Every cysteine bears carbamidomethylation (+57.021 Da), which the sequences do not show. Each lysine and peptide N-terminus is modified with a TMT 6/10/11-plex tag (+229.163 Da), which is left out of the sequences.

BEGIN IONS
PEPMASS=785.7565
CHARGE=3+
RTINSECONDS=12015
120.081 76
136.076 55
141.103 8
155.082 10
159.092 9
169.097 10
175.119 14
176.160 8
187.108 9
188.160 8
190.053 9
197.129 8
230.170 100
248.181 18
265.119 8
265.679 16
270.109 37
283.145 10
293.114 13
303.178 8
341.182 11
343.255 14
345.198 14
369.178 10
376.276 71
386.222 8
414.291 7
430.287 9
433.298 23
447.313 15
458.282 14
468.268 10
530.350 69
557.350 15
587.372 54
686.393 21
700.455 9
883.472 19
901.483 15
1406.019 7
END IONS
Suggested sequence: DLVEAGSVESFYELGPGK - confident
Modified residues: only the fixed ones | Mass error: +2.8 ppm | Share of listed intensity explained: 74% | Bond coverage: 10 of 17 | Precursor neutral mass: 2354.248 Da | Specificity: one end was not made by the enzyme | Stretches of unproven order: A5-S7, V8-E13
Fragment annotation:
- imm(F), 120.081
- imm(Y), 136.076
- internal GP, 155.082
- internal SV-H2O, 169.097
- internal SV, 187.108
- intact tag, 230.170
- internal YE-CO, 265.119
- y3^2, 265.679
- internal YE, 293.114
- b1, 345.198
- y1, 376.276
- a2, 430.287
- y2, 433.298
- b2, 458.282
- y3, 530.350
- b3, 557.350
- y4, 587.372
- b4, 686.393
- y5, 700.455
- b7-H2O, 883.472
- b7, 901.483

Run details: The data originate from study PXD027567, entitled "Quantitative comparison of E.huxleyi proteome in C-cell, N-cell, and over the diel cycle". Sampled organism(s): Emiliania huxleyi. Protein digestion was performed with trypsin. Spectra were recorded on Q Exactive HF using HCD fragmentation.